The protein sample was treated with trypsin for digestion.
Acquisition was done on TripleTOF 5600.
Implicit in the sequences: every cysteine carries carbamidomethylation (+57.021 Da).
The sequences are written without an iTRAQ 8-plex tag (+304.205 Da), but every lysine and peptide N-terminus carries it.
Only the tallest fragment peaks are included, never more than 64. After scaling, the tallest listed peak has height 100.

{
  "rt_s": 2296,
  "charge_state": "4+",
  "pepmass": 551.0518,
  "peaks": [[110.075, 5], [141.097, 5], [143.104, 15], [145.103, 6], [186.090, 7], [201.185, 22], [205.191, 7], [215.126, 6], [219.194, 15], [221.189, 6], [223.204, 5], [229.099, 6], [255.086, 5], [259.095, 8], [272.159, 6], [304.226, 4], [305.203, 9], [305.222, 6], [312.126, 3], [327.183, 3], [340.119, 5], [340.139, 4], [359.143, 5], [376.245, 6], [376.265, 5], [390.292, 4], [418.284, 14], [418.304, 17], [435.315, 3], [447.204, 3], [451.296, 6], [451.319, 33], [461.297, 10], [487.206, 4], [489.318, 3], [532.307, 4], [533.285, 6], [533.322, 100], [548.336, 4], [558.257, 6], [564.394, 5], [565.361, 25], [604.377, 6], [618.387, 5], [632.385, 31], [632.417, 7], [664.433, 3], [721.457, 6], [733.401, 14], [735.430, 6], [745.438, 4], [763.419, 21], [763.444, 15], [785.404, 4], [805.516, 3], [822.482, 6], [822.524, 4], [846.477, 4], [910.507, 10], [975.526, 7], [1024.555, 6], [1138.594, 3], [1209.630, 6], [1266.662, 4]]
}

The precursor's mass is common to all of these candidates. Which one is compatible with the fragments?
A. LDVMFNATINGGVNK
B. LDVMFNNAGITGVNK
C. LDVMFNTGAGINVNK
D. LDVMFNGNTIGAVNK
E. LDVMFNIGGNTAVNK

(B)

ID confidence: firm
Interpreted peaks:
* 451.319 = y1
* 565.361 = y2
* 664.433 = y3
* 721.457 = y4
* 822.482 = y5
* 532.307 = y8^2
* 785.404 = y12^2
* 418.304 = b1
* 533.322 = b2
* 632.385 = b3
* 763.444 = b4
* 910.507 = b5
* 1024.555 = b6
* 1138.594 = b7
* 1209.630 = b8
* 1266.662 = b9
* 548.336 = y2-NH3
* 745.438 = b4-H2O
* 390.292 = a1
* 604.377 = a3
* 186.090 = NA internal
* 229.099 = NN internal
* 272.159 = GIT internal
* 447.204 = FNNA internal